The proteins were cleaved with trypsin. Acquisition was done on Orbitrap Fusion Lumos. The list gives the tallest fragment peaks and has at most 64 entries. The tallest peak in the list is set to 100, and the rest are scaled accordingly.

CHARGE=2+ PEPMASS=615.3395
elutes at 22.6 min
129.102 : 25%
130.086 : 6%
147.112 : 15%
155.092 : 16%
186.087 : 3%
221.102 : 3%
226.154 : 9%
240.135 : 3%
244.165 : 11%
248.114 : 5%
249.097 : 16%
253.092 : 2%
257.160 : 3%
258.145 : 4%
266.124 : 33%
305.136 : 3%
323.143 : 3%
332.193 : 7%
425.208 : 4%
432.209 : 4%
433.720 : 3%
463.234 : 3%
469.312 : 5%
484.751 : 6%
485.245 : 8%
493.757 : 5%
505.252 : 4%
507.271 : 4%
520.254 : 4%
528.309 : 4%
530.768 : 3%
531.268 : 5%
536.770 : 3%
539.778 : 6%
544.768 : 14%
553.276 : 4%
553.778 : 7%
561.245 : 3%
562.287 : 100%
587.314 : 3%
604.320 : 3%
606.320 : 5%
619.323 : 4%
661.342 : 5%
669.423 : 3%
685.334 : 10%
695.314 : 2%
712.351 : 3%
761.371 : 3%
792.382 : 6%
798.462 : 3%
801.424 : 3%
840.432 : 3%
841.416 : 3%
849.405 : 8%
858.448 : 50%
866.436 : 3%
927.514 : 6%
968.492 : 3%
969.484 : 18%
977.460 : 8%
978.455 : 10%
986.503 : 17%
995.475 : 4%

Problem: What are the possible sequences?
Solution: SSKEESLPKPK [secure, 99%]

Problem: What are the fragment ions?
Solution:
y1-H2O 129.10
y1-NH3 130.09
y1 147.11
y2-H2O 226.15
y2 244.17
b4 432.21
y4 469.31
b9-H2O++ 484.75
b9-NH3++ 485.25
b9++ 493.76
y9++ 528.31
b5 561.25
y6 669.42
b7 761.37
y7 798.46
y8 927.51
b9-H2O 968.49
b9-NH3 969.48
b9 986.50

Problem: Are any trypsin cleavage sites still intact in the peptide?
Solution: 1, after K3.

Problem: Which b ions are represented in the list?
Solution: b4, b5, b7 and b9.

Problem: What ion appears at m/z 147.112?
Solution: The ion y1 accounts for m/z 147.112: the last residue (K), charge 1+.

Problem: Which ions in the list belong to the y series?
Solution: y1, y2, y4, y6, y7, y8 and y9.